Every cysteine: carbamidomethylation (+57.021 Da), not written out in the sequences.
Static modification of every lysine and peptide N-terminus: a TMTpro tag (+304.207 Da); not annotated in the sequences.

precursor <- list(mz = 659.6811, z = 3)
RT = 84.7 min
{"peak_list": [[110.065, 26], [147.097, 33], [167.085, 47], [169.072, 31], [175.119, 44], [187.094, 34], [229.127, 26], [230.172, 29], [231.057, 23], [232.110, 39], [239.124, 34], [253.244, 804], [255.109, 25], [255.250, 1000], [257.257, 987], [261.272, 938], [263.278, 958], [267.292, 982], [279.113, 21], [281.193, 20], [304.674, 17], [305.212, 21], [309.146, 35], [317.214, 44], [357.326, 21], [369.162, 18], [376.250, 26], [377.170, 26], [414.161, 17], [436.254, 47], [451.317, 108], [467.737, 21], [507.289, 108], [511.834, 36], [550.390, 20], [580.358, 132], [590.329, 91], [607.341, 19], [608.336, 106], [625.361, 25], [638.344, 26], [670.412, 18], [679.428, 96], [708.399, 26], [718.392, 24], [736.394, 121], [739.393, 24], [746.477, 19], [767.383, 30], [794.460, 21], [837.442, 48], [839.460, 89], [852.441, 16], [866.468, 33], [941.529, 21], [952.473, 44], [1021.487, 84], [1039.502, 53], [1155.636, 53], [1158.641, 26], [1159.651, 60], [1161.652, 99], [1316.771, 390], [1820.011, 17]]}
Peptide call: MATQTDSVCVEK, good
Chemical formula: C70[13C]14H143N17[15N]4O28S2
Intensity explained: 14%
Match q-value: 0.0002
Observed mass: 1976.021 Da
Stretches of unproven order: none
Identified fragments: 451.32 [y1] | 580.36 [y2] | 679.43 [y3] | 839.46 [y4] | 436.25 [b1] | 507.29 [b2] | 608.34 [b3] | 736.39 [b4] | 837.44 [b5] | 952.47 [b6] | 1039.50 [b7] | 590.33 [b3-18] | 718.39 [b4-18] | 1021.49 [b7-18] | 708.40 [a4] | 305.21 [whole tag]

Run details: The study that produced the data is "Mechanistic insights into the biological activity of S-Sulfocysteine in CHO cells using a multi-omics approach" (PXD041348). This sample is of Cricetulus griseus origin. Sample details: run type: fraction series; strain: CHO-K1 GS; material: cells; extract: tryptic peptides, high pH reversed-phase fraction; fraction: fraction 2. The proteins were cleaved with trypsin. Data acquired on timsTOF Pro.